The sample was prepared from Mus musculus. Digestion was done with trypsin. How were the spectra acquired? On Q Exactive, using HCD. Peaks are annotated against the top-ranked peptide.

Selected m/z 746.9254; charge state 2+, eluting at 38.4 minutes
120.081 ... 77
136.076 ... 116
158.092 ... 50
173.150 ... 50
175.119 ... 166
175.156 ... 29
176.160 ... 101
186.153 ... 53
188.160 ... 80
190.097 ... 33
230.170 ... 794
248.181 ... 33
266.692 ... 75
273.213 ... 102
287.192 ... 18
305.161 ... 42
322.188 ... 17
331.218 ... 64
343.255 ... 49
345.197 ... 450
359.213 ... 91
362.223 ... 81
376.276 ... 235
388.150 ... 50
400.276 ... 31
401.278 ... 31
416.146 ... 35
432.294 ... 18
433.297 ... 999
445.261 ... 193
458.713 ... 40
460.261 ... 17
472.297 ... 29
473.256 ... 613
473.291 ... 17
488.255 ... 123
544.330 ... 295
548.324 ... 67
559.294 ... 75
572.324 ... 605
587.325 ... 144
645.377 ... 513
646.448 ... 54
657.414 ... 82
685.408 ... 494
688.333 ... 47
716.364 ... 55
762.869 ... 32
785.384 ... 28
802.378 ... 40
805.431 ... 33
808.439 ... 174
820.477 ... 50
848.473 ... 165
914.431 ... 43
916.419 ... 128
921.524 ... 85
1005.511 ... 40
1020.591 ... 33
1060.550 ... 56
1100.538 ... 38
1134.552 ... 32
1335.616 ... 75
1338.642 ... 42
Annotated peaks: {"y1 +K[TMT6plex]": 376.276, "y2 +G": 433.297, "y3 +D": 548.324, "y4 +P": 645.377, "y5 +Y": 808.439, "y6 +I": 921.524, "y7 +V": 1020.591, "b1 +[TMT6plex]-D": 345.197, "b2 +Q": 473.256, "b3 +V": 572.324, "b4 +I": 685.408, "b5 +Y": 848.473, "b7 +PD": 1060.550, "b8-NH3": 1100.538, "a2": 445.261, "a3": 544.330, "a4": 657.414, "a5": 820.477, "immonium Y": 136.076, "intact tag": 230.170}
Interpretation: [TMT6plex]-DQVIYPDGK[TMT6plex] (0.99)
Elemental formula: C62[13C]8H111N13[15N]2O20; Calculated mass: 1491.8339 Da; Share of listed intensity explained: 71%; Cleavages seen: 8 of 8; Protein match: ATP-binding cassette sub-family D member 3 (Abcd3, P55096); Position in protein: 521-529; Protein's organism: Mus musculus; Neutral mass: 1491.836 Da